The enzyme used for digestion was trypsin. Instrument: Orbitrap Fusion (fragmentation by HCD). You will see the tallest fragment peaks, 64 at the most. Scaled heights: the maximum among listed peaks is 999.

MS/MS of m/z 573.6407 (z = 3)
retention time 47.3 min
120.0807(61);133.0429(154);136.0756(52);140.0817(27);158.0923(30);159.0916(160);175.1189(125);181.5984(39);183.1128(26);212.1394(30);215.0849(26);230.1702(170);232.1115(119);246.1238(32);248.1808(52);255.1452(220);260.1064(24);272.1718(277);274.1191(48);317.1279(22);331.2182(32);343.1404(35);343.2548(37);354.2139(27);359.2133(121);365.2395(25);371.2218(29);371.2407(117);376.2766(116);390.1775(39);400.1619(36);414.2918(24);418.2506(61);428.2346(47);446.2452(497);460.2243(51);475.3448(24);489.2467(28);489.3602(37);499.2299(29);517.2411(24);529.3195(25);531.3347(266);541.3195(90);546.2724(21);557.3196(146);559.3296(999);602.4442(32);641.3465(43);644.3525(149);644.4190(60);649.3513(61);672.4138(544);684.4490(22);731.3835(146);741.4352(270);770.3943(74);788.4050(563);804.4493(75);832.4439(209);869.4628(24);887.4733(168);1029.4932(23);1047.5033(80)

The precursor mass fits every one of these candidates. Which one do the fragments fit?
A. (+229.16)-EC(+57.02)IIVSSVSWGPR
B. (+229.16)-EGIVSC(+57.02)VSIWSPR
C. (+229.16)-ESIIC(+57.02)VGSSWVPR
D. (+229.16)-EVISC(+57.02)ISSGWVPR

Candidate C. b and y ions matched in the spectrum: 4 for A, 5 for B, 14 for C and 6 for D.

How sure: 0.99
What each peak is:
  175.1189 y1
  272.1718 y2
  371.2407 y3
  557.3196 y4
  644.3525 y5
  731.3835 y6
  788.4050 y7
  887.4733 y8
  1047.5033 y9
  359.2133 b1
  446.2452 b2
  559.3296 b3
  672.4138 b4
  832.4439 b5
  158.0923 y1-NH3
  255.1452 y2-NH3
  354.2139 y3-NH3
  770.3943 y7-H2O
  869.4628 y8-H2O
  1029.4932 y9-H2O
  428.2346 b2-H2O
  541.3195 b3-H2O
  331.2182 a1
  418.2506 a2
  531.3347 a3
  644.4190 a4
  804.4493 a5
  232.1115 internal C(+57.02)V-CO
  246.1238 internal SW-CO
  260.1064 internal C(+57.02)V
  274.1191 internal SW
  317.1279 internal C(+57.02)VG
  133.0429 imm. C(cam)
  159.0916 imm. W
  230.1702 intact tag